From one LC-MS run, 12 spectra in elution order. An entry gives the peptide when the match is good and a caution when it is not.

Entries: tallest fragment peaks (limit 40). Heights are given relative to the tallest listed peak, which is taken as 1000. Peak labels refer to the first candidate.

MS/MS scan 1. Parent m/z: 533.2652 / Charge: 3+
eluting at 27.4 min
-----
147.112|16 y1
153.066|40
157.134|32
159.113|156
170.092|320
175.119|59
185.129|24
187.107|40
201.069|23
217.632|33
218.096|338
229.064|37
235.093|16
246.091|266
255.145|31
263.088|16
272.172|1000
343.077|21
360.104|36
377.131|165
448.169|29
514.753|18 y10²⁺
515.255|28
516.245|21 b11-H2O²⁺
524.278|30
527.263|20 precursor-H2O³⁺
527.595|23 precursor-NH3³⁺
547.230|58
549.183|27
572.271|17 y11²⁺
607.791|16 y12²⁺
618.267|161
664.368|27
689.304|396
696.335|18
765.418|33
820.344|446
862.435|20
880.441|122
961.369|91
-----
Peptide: QLAAADGGEHVVSSEK (confidence 90%)
Formula: C66H108N20O26
Precursor error: -0.4 ppm
Cleavages seen: 4 of 15
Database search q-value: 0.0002
Source protein: Treacle ribosome biosis factor 1 (TCOF1, E1BHU1)
Residues: 1338-1353
Measured neutral mass: 1596.774 Da
Probably mixed in: NMMAAC[+57.0215]DPR, 2+, precursor 533.22. Ions: y1 175.119, b2 246.091, y2 272.172, b3 377.131, b4 448.169, y4 547.230, y5 618.267, y6 689.304, y7 820.344

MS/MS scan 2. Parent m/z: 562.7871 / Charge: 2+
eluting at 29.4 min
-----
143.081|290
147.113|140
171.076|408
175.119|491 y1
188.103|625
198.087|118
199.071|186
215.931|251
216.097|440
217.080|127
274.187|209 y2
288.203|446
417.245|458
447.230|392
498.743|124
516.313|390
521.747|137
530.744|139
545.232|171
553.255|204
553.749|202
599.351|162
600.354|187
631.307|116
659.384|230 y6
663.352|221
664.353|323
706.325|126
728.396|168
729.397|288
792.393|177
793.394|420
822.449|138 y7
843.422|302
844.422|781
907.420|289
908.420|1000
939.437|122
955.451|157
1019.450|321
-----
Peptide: SNTYGQVTVR (confidence 90%)
Formula: C47H77N15O17
Precursor error: -2.3 ppm
Cleavages seen: 4 of 9
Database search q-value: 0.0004
Source protein: Large ribosomal subunit protein mL45 (MRPL45, Q3T142)
Residues: 206-215
Measured neutral mass: 1123.560 Da
Probably mixed in: NTDEM[+15.9949]VELR, 2+, precursor 561.76. Ions: b2 216.097, y2 288.203, y3 417.245, y4 516.313, y5 663.352, y6 792.393, y7 907.420

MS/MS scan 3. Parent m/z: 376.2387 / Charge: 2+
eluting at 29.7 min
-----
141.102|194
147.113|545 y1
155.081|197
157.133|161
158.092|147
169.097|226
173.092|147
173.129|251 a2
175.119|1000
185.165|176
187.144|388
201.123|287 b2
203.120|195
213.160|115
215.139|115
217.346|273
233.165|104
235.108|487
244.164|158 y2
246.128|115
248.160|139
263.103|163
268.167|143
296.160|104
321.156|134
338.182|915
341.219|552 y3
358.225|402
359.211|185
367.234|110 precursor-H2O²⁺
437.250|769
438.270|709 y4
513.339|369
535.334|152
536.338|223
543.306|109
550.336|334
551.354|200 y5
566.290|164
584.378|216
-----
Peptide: VTLPPPK (confidence 99%)
Formula: C36H62N8O9
Precursor error: -1.5 ppm
Cleavages seen: 5 of 6
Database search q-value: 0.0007
Source protein: Large ribosomal subunit protein mL51 (MRPL51, P0C2B6)
Residues: 36-42
Measured neutral mass: 750.463 Da

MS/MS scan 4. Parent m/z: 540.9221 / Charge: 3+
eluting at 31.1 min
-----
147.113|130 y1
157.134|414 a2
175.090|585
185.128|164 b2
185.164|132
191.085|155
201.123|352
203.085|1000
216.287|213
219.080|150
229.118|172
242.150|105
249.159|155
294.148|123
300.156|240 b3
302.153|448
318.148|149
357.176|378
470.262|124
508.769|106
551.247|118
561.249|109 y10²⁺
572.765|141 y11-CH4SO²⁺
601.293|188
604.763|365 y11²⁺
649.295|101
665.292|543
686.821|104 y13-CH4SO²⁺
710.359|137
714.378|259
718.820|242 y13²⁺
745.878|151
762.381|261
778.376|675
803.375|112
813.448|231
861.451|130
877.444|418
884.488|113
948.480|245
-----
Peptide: ALDISGSDDEM[+15.9949]ARPK (confidence 90%)
Formula: C65H109N19O27S
Precursor error: -1.0 ppm
Cleavages seen: 5 of 14
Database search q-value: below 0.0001
Source protein: Acylamino-acid-releasing enzyme (APEH, P80227)
Residues: 179-193
Measured neutral mass: 1619.744 Da
Probably mixed in: MAVLNEQM[+15.9949]K, 2+, precursor 540.26. Ions: b2 203.085, y2 294.148, b3 302.153, y4 551.247, y5 665.292, y6 778.376, y7 877.444, y8 948.480

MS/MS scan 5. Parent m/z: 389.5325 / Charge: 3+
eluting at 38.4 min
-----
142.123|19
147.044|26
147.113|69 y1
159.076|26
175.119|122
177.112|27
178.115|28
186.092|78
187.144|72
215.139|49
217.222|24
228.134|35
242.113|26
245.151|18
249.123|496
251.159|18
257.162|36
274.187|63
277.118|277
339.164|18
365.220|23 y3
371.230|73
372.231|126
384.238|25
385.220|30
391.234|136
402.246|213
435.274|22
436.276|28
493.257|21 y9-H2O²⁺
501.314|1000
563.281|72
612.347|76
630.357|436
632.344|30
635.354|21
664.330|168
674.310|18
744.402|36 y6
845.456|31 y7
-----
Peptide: YGTTLEHFAK (confidence 90%)
Formula: C54H79N13O16
Precursor error: -0.9 ppm
Cleavages seen: 4 of 9
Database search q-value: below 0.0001
Source protein: Sterol carrier protein 2 (SCP2, P07857)
Residues: 173-182
Measured neutral mass: 1165.576 Da

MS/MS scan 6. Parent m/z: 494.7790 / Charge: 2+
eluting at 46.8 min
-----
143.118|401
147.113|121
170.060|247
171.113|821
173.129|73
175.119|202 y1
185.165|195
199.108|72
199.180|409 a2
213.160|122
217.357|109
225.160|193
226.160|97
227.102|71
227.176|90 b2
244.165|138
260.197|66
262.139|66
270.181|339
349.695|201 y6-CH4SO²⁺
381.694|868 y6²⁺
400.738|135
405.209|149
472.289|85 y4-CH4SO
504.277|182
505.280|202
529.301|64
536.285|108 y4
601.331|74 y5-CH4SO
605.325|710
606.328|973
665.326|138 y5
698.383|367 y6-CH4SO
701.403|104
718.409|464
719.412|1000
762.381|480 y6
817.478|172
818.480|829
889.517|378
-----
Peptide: LIPEM[+15.9949]LTR (confidence 99%)
Formula: C43H77N11O13S
Precursor error: +1.2 ppm
Cleavages seen: 4 of 7
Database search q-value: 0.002
Source protein: Serpin A3-8 (SERPINA3-8, A6QPQ2)
Residues: 288-295
Measured neutral mass: 987.543 Da
Probably mixed in: VAVLTVTER, 2+, precursor 494.30. Ions: b2 171.113, b3 270.181, y3 405.209, y4 504.277, y5 605.325, y6 718.409, y7 817.478

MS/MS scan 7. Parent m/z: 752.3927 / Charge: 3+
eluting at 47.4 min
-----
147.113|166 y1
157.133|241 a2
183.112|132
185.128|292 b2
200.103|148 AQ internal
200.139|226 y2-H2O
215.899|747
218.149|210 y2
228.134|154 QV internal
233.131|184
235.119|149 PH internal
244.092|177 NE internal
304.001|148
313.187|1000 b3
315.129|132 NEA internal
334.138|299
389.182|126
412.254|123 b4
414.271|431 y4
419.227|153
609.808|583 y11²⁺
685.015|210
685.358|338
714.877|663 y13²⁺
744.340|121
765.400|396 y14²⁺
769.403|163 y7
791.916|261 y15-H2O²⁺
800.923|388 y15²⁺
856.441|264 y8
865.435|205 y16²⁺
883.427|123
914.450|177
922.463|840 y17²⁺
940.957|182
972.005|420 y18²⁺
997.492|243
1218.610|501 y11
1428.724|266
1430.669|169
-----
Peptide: LAQVNEATPLPHQSPEEPVAK (confidence 99%)
Formula: C99H159N27O33
Precursor error: -1.4 ppm
Cleavages seen: 13 of 20
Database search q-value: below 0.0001
Source protein: MYB binding protein 1a (MYBBP1A, E1BKX3)
Residues: 1281-1301
Measured neutral mass: 2254.156 Da

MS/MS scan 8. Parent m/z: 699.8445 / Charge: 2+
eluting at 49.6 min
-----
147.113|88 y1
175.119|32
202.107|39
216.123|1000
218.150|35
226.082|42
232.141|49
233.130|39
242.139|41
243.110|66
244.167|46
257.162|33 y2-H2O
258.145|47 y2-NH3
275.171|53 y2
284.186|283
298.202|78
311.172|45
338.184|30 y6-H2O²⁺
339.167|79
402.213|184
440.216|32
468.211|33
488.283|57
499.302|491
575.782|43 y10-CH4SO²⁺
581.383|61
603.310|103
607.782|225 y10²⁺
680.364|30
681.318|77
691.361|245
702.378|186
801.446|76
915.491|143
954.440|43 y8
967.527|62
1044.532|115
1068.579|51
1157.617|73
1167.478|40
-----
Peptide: LAPYM[+15.9949]NLSMSQK (confidence 65%); else LAPYMNLSM[+15.9949]SQK (confidence 20%)
Positional isomers that this scan does not fully resolve.
Measured neutral mass: 1397.674 Da
Probably mixed in: QNLENVVDNVQK, 2+, precursor 700.36. Ions: b2 243.110, y4 488.283, y5 603.310, y6 702.378, y7 801.446, y8 915.491, y9 1044.532, y10 1157.617

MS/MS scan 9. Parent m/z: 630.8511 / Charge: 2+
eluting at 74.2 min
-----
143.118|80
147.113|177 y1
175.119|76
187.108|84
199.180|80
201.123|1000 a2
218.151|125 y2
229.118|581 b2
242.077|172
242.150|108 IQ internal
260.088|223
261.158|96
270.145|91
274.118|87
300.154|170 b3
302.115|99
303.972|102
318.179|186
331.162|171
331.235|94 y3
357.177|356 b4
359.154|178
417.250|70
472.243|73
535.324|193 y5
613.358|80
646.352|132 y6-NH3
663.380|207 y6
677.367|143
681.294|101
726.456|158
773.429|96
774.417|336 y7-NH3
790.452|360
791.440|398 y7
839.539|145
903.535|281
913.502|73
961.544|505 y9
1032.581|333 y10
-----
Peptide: DLAGIQQGFLAK (confidence 99%)
Formula: C57H93N15O17
Precursor error: +0.2 ppm
Cleavages seen: 9 of 11
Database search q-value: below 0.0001
Source protein: BAG family molecular chaperone regulator 1 (BAG1, A0AAA9S5M1)
Residues: 234-245
Measured neutral mass: 1259.688 Da
Probably mixed in: GSDVIIM[+15.9949]LVGNK, 2+, precursor 631.35. Ions: b3 260.088, y2 261.158, y3 318.179, b4 359.154, b5 472.243, y6 677.367, y7 790.452, y8 903.535

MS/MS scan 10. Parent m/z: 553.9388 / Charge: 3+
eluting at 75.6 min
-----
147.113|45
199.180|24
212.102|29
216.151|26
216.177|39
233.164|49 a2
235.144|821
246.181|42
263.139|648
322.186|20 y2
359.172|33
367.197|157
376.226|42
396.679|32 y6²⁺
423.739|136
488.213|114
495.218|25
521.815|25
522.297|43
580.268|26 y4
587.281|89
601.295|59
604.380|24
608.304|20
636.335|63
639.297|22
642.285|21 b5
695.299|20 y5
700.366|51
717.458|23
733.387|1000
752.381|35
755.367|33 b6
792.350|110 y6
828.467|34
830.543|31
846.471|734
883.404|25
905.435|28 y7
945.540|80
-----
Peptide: FIEDHLLPDEEFR (confidence 90%)
Formula: C76H110N18O24
Precursor error: +0.3 ppm
Cleavages seen: 6 of 12
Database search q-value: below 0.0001
Measured neutral mass: 1658.795 Da
Probably mixed in: YVLPNFEVK, 2+, precursor 554.81. Ions: y1 147.113, y2 246.181, b2 263.139, y5 636.335, y6 733.387, y7 846.471, y8 945.540

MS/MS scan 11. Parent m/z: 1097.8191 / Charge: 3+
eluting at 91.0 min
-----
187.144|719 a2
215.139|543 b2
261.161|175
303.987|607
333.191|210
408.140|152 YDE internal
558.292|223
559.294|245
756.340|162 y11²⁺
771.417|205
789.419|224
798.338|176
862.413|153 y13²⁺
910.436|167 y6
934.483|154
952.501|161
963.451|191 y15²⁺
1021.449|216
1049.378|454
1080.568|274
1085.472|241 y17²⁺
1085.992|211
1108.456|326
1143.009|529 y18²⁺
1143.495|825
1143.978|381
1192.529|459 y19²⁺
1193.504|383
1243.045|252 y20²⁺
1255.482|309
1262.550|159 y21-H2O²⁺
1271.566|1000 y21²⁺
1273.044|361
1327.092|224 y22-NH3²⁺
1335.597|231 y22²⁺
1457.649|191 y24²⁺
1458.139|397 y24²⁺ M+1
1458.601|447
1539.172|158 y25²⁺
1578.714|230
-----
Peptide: TLYDEQGTVDEDSDVLSQDRDWEAYWR (confidence 90%)
Formula: C142H203N37O54
Precursor error: +2.4 ppm
Cleavages seen: 12 of 26
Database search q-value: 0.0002
Source protein: DnaJ homolog subfamily C member 9 (DNAJC9, A0A3Q1NAY5)
Residues: 76-102
Measured neutral mass: 3290.435 Da

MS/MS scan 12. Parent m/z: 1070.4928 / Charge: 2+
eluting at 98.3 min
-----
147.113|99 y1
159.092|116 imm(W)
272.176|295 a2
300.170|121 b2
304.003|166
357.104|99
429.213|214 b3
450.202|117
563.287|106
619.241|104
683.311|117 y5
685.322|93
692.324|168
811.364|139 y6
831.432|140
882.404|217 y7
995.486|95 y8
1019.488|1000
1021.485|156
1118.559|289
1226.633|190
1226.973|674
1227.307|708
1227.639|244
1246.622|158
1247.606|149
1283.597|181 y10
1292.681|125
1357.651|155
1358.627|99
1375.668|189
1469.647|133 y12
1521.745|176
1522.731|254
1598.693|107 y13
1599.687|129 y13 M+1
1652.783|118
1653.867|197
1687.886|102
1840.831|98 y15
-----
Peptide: WLELEDAC[+57.0215]QLAQFEEMK (confidence 99%)
Formula: C94H142N22O31S2
Precursor error: +2.7 ppm
Cleavages seen: 10 of 16
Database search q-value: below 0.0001
Source protein: Bis(5'-nucleosyl)-tetraphosphatase [asymmetrical] (NUDT2, Q29RJ1)
Residues: 116-132
Measured neutral mass: 2138.971 Da

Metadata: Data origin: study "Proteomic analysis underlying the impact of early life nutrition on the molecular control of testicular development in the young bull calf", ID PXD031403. Derived from Bos taurus. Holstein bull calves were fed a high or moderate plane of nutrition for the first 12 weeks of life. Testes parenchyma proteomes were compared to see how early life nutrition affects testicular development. Testis tissue homogenized, digested with PreOmics iST kit; label-free DDA on Q Exactive HF-X with M-Class UPLC, C18 column, 85 min gradient. The sample: material: testes parenchyma. Protease: trypsin. The fragments were produced by HCD.